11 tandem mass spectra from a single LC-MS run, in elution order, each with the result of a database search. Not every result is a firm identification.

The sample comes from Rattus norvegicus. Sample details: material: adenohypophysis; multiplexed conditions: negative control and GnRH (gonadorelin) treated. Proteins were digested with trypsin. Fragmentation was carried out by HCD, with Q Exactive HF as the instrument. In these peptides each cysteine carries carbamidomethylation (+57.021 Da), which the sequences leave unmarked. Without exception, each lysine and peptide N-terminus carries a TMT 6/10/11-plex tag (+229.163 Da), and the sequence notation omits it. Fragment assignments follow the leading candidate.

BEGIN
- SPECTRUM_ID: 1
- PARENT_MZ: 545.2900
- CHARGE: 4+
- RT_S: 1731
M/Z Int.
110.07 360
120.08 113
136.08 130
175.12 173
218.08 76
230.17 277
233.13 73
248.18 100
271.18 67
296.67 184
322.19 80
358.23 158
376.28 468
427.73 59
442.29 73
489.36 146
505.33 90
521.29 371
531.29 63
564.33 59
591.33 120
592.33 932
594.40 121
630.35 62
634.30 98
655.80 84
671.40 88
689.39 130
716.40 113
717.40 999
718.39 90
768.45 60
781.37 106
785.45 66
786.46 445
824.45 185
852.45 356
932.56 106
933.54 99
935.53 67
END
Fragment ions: y1 +K 376.28, y2 +I 489.36, imm H 110.07, tag ion 230.17
Top hit: M(+15.99)HVMDVQGSTEASAIK
How sure: 35%
Other contenders: MHVM(+15.99)DVQGSTEASAIK (confidence 25%)
The peaks do not settle the modification site.

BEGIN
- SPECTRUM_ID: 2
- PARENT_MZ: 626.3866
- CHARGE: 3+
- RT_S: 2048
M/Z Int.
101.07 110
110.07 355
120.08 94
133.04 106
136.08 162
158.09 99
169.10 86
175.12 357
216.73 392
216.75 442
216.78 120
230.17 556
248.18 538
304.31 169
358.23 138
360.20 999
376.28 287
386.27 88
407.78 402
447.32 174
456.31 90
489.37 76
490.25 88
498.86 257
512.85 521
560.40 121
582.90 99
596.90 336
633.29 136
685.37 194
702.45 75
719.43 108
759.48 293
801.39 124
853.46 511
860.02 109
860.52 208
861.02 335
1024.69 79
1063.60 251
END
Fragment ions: y1 +R 175.12, y3 +GQ 360.20, y6 +PLD 685.37, y8 +PA 853.46, y10 +PL 1063.60, b1 +Q 358.23, b3^2+ +VK 407.78, b4^2+ +P 456.31, b5 +L 1024.69, b5^2+ 512.85, b7^2+ +PA 596.90, b10^2+ +PLD 759.48, y1-NH3 158.09, int. PA 169.10, imm Q 101.07, tag ion 230.17
Top hit: QVKPLPAPLDGQR
How sure: 99%
Share of listed intensity explained: 52%

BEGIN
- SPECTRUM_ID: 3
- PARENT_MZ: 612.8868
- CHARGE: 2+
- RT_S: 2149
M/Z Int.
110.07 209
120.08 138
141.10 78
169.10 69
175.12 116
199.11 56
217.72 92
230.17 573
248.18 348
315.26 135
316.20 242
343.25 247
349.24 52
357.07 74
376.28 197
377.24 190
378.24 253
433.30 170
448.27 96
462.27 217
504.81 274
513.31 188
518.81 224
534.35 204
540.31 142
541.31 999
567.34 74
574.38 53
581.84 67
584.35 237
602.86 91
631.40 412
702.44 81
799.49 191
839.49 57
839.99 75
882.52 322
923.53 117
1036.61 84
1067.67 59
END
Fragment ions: y1 +R 175.12, y8 882.52, b1 +L 343.25, a1 315.26, tag ion 230.17
Top hit: LPVVVQNAR
How sure: 90%
Share of listed intensity explained: 19%

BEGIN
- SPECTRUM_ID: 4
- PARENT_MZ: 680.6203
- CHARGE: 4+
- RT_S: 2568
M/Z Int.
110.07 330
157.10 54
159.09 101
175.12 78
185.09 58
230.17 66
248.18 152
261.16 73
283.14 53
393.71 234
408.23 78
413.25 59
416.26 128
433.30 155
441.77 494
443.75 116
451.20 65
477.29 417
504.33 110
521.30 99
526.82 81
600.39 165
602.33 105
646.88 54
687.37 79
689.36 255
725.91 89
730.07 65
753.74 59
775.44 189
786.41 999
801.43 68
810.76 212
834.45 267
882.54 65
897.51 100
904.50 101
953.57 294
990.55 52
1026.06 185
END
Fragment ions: y2 +GK 433.30, y3 +A 504.33, y7 834.45, y13^2+ 687.37, b8 904.50, tag ion 230.17
Top hit: SGVSTATAITDIPSGNLAGSGEAGK
How sure: 90%
Share of listed intensity explained: 12%

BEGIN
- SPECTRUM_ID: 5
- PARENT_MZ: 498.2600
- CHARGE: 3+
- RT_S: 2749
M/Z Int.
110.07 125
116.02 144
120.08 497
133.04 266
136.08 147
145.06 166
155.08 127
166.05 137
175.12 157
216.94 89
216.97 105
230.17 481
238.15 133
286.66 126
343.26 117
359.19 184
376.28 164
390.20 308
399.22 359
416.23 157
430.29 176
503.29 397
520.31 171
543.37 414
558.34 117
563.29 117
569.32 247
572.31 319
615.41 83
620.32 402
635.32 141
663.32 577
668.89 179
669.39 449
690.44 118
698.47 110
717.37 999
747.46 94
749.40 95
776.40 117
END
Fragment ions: y1 +R 175.12, y4 +SGP 416.23, y5 +F 563.29, y6 +G 620.32, y7 +P 717.37, y7^2+ 359.19, b1 +C 390.20, b2 +L 503.29, b3 +C 663.32, b4 +L 776.40, a3 635.32, int. SG 145.06, int. PG 155.08, imm F 120.08, imm C(cam) 133.04, tag ion 230.17
Top hit: CLCLPGFSGPR
How sure: 99%
Share of listed intensity explained: 55%

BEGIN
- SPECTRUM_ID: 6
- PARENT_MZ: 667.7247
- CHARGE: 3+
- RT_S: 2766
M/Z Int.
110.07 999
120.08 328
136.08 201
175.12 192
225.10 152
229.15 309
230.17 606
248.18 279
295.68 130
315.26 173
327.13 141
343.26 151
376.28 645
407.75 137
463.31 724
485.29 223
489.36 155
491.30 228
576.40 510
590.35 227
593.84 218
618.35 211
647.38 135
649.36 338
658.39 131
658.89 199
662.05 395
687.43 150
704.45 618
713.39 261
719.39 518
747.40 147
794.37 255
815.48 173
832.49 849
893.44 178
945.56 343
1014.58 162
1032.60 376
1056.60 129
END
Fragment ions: y1 +K 376.28, y2 +S 463.31, y4 +QL 704.45, y6^2+ +HQ 485.29, y7 +S 1056.60, b3 +NFV 590.35, b4 +E 719.39, b6 +LI 945.56, b7 +S 1032.60, b9^2+ +HQ 649.36, b10^2+ +Q 713.39, y4-NH3 687.43, y5-NH3 815.48, y5-H2O^2+ 407.75, b7-H2O 1014.58, precursor-NH3^3+ 662.05, int. SH 225.10, imm H 110.07, imm F 120.08, tag ion 230.17
Top hit: NFVELISHQQLSK
How sure: 99%
Share of listed intensity explained: 61%

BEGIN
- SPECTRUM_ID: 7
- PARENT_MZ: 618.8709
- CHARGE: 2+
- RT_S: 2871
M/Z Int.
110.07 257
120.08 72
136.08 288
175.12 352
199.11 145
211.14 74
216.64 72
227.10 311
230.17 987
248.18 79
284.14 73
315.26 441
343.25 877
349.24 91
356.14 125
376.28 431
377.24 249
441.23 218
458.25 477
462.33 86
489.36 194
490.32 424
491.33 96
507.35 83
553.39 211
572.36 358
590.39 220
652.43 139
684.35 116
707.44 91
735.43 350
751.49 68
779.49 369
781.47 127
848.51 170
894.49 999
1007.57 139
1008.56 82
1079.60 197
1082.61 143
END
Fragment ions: y1 +R 175.12, y3 +PW 458.25, y5 +PE 684.35, y7 +PL 894.49, b1 +L 343.25, b3 +PL 553.39, b5 +PE 779.49, y3-NH3 441.23, a1 315.26, tag ion 230.17
Top hit: LPLPEPWR
How sure: 95%
Share of listed intensity explained: 49%

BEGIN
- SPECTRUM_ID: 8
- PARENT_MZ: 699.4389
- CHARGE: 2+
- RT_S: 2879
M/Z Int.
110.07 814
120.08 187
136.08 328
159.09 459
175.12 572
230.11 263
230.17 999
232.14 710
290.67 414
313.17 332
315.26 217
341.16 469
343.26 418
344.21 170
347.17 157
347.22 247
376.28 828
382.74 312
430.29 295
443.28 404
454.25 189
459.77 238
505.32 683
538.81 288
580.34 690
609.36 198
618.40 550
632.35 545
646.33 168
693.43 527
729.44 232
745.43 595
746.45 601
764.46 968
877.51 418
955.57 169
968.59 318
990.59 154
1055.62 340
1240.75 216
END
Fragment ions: y1 +R 175.12, y9 968.59, y10 +S 1055.62, b1 +L 343.26, b2 +S 430.29, a1 315.26, tag ion 230.17
Top hit: LSPQTLAAIVR
How sure: 90%
Share of listed intensity explained: 19%

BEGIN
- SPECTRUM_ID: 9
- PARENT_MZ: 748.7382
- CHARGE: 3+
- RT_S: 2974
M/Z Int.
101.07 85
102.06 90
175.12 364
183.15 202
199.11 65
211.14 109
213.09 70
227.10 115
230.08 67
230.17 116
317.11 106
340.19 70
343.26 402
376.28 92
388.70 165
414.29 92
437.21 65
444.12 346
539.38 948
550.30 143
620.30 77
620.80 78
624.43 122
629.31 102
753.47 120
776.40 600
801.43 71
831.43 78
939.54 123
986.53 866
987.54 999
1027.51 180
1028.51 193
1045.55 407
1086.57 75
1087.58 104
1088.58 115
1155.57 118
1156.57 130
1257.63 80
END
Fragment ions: y1 +R 175.12, y7 801.43, y9 +PF 1045.55, b1 +I 343.26, b2 +A 414.29, b4 +PL 624.43, b5 +E 753.47, b7 +EG 939.54, b8 +M(+15.99) 1086.57, y9-NH3 1028.51, int. PLE 340.19, imm Q 101.07, imm E 102.06, tag ion 230.17
Top hit: IAPLEEGM(+15.99)LPFNLAEAQR
How sure: 99%
Share of listed intensity explained: 28%

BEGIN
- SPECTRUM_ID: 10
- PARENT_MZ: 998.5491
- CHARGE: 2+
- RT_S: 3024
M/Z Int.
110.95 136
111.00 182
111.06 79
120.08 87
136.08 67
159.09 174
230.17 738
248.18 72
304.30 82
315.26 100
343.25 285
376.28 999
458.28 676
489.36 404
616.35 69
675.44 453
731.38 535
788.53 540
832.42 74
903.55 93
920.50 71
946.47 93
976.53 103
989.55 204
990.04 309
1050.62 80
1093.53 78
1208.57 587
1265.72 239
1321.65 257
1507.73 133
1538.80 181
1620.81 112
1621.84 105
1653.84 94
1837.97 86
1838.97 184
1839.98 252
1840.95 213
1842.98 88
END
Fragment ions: y1 +K 376.28, y2 +I 489.36, y3 +W 675.44, y4 +I 788.53, y5 +D 903.55, y6 +F 1050.62, y8 +TN 1265.72, y11 +GTD 1538.80, y12 +D 1653.84, b1 +L 343.25, b2 +D 458.28, b4 +GT 616.35, b5 +D 731.38, b6 +T 832.42, b7 +N 946.47, b8 +F 1093.53, b9 +D 1208.57, b10 +I 1321.65, b11 +W 1507.73, b12 +I 1620.81, a1 315.26, precursor-H2O^2+ 989.55, precursor-NH3^2+ 990.04, imm F 120.08, imm W 159.09, tag ion 230.17
Top hit: LDGTDTNFDIWIK
How sure: 99%
Share of listed intensity explained: 82%

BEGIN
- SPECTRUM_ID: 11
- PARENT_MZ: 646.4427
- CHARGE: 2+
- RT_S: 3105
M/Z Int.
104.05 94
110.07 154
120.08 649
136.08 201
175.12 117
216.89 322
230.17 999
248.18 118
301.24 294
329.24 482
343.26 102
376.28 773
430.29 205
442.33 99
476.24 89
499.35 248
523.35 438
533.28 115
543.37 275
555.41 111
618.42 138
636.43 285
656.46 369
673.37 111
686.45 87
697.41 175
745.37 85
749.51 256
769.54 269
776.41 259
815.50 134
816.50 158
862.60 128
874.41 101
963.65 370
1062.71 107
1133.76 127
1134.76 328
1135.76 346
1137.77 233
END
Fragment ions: y1 +K 376.28, y2 +F 523.35, y3 +L 636.43, y4 +L 749.51, y5 +L 862.60, y6 +T 963.65, b1 +V 329.24, b2 +T 430.29, b3 +L 543.37, b4 +L 656.46, b5 +L 769.54, a1 301.24, imm F 120.08, tag ion 230.17
Top hit: VTLLLFK
How sure: 50%
Other contenders: VTLIIFK (confidence 50%)
The sequence fits with Ile and with Leu.